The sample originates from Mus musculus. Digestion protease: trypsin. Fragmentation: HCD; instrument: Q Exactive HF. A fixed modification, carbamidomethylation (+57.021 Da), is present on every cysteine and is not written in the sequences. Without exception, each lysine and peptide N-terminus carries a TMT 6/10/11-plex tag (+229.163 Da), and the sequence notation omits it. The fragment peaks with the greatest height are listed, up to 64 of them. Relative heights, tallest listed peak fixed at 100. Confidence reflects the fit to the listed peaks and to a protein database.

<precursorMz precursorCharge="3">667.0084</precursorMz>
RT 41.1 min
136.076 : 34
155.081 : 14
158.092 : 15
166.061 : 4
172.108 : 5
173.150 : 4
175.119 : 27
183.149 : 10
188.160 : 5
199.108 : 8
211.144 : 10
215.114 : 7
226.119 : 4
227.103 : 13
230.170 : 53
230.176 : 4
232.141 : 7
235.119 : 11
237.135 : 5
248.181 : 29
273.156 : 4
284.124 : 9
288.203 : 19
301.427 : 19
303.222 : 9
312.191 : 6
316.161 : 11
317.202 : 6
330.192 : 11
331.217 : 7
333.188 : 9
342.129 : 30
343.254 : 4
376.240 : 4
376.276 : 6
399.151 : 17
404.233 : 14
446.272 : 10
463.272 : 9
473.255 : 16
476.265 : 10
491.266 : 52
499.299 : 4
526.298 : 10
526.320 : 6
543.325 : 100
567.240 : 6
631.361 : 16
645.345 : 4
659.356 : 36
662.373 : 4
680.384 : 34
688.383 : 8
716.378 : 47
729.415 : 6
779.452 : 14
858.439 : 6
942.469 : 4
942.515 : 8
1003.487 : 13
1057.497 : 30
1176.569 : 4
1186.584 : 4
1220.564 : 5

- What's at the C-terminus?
  Arginine [R].

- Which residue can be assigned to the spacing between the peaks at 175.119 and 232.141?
  The spacing comes out at 57.022. That corresponds to glycine (G), residue mass 57.021.

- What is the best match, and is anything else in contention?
  SSSPAGPEN[Deamidated]YVHPLTGR, probability 99%

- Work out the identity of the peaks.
  * 543.33 = y5
* 230.17 = intact tag
* 491.27 = b3
* 716.38 = b6
* 659.36 = b5
* 136.08 = immonium Y
* 680.38 = y6
* 342.13 = PEN[Deamidated] internal
* 1057.50 = b9
* 175.12 = y1
* 399.15 = GPEN[Deamidated] internal
* 631.36 = a5
* 473.26 = b3-H2O
* 158.09 = y1-NH3
* 779.45 = y7
* 404.23 = b2
* 155.08 = GP internal
* 227.10 = PE internal
* 235.12 = HP internal
* 316.16 = y3-NH3
* 211.14 = PL internal
* 526.30 = y5-NH3
* 446.27 = y4
* 183.15 = PL-CO internal
* 463.27 = a3
* 333.19 = y3
* 284.12 = GPE internal
* 942.52 = y8
* 688.38 = a6
* 199.11 = PE-CO internal
* 232.14 = y2
* 215.11 = y2-NH3
* 317.20 = b1
* 312.19 = PLT internal
* 567.24 = PAGPEN[Deamidated] internal
* 1220.56 = b10
* 237.14 = VH internal
* 662.37 = y6-H2O
* 376.24 = a2
* 226.12 = PAG internal
* 942.47 = b8
* 1186.58 = y10

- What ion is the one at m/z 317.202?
  The ion b1 accounts for m/z 317.202: the first residue (S), charge 1+.